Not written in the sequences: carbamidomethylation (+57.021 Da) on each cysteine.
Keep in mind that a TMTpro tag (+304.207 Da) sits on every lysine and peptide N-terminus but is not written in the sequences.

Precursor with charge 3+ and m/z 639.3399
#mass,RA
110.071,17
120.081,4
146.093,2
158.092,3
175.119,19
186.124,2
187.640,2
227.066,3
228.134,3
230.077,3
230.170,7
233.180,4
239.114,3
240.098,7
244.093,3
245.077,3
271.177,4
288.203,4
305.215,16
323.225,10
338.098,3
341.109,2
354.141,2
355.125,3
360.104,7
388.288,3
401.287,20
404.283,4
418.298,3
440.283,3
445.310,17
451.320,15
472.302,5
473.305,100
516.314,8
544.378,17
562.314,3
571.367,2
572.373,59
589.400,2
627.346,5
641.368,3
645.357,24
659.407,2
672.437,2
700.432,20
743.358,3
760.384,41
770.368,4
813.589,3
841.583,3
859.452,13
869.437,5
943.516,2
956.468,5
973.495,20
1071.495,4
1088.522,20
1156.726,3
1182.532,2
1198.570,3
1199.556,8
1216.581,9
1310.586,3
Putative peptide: PAVQQDNVDEDLIR
Match probability: 0.99
Mods: only the fixed ones
Formula: C75[13C]7H135N21[15N]2O29
Calculated monoisotopic mass: 1914.9972 Da
Intensity explained: 77%
Organism: Rattus norvegicus
Observed mass: 1914.998 Da
Specificity: one end was not made by the enzyme
Order not shown by the fragments: P1-A2
Fragment ions: {"175.119": "y1", "288.203": "y2", "401.287": "y3", "516.314": "y4", "645.357": "y5", "760.384": "y6", "859.452": "y7", "973.495": "y8", "1088.522": "y9", "1216.581": "y10", "473.305": "b2", "572.373": "b3", "700.432": "b4", "943.516": "b6", "158.092": "y1-NH3", "271.177": "y2-NH3", "627.346": "y5-H2O", "743.358": "y6-NH3", "956.468": "y8-NH3", "1071.495": "y9-NH3", "1198.570": "y10-H2O", "1199.556": "y10-NH3", "445.310": "a2", "544.378": "a3", "672.437": "a4", "227.066": "int. DE-H2O", "228.134": "int. VQ", "230.077": "int. DN", "244.093": "int. QD", "245.077": "int. DE", "360.104": "int. DED", "305.215": "cleaved tag"}

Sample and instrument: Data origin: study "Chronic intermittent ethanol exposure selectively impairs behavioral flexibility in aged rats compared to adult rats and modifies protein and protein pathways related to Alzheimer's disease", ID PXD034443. The material is from Rattus norvegicus. Peptides were generated by digestion with trypsin. Mass spectrometer: Q Exactive HF.